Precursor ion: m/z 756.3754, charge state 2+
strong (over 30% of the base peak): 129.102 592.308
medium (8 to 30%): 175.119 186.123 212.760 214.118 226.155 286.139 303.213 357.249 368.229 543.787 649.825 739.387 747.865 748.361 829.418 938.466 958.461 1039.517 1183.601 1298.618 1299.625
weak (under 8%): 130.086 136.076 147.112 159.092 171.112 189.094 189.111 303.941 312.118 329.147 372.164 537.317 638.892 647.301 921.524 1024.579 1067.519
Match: NVDPKEYEKYAR
Chance of being right: 0.99
Modifications: none
Chemical formula: C67H102N18O22
Calculated mass: 1510.7416 Da
Precursor error: -3.5 ppm
Share of listed intensity explained: 59%
Backbone bonds with an ion: 7 of 11
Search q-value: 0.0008
Protein: Titin (Ttn, A2ASS6)
Location: 9473-9484
Protein's organism: Mus musculus
Measured neutral mass: 1510.736 Da
Stretches of unproven order: N1-V2, Y7-E8, K9-A11
Explained peaks:
175.119 y1
537.317 y4
829.418 y6
958.461 y7
543.787 y8²⁺
1183.601 y9
592.308 y9²⁺
1298.618 y10
649.825 y10²⁺
214.118 b2
329.147 b3
312.118 b3-NH3
186.123 a2
747.865 precursor-NH3²⁺
226.155 internal PK
647.301 internal PKEYE
136.076 immonium Y
748.361 precursor-NH3²⁺ 13C
1299.625 y10 13C

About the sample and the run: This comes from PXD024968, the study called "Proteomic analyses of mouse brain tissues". Material from Mus musculus was analysed. Tissue proteins run briefly into an SDS-PAGE gel, single band excised, trypsin digested; label-free shotgun LC-MS/MS on a Q Exactive HF; Mascot search against mouse SwissProt. Protease used: trypsin. Note that the data were acquired on Q Exactive HF with HCD fragmentation.